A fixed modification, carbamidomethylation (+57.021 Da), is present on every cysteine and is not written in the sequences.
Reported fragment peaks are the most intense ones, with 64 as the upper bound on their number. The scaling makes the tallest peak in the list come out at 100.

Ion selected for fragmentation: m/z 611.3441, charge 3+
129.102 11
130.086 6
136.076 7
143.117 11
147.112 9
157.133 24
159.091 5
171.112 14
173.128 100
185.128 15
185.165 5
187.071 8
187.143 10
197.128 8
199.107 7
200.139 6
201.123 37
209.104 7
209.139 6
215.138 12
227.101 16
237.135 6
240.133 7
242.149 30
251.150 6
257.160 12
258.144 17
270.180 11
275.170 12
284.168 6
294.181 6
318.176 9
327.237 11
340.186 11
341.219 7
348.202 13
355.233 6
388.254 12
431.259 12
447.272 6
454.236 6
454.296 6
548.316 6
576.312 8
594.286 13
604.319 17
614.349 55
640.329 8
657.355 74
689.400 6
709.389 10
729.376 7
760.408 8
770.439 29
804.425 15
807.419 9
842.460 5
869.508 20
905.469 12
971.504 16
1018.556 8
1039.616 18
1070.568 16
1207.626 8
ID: SLLTPLHVEIDPEIQK - 0.99
PTMs: none | Monoisotopic mass: 1831.0091 Da | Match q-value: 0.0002 | Protein match: Keratin, type II cytoskeletal 4 (KRT4, P19013) | Taxon: Homo sapiens | Observed mass: 1831.010 Da | Residues the ladder does not order: S1-L2, L3-T4, P5-L6, P12-E13
Annotated peaks:
147.112	y1
275.170	y2
388.254	y3
614.349	y5
729.376	y6
842.460	y7
971.504	y8
1070.568	y9
1207.626	y10
604.319	y10++
709.389	y12++
201.123	b2
431.259	b8++
129.102	y1-H2O
130.086	y1-NH3
257.160	y2-H2O
258.144	y2-NH3
173.128	a2
171.112	int TP-CO
187.143	int LT-CO
197.128	int LT-H2O
199.107	int TP
209.139	int HV-CO
215.138	int LT
227.101	int PE
237.135	int HV
242.149	int IQ
251.150	int LH
340.186	int PEI
348.202	int PLH
447.272	int PLHV
576.312	int PLHVE
689.400	int PLHVEI

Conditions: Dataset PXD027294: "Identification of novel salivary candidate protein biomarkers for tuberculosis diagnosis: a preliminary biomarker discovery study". Organism: Homo sapiens. Saliva from people presenting with symptoms suggestive of tuberculosis was profiled by label-free shotgun proteomics to find candidate diagnostic protein biomarkers. Eleven confirmed TB cases were age-matched with eleven patients with other respiratory diseases, and pooled TB and non-TB samples were also run. Sample conditions: material: saliva. The proteins were cleaved with trypsin. MS2 spectra: HCD, acquired on Q Exactive.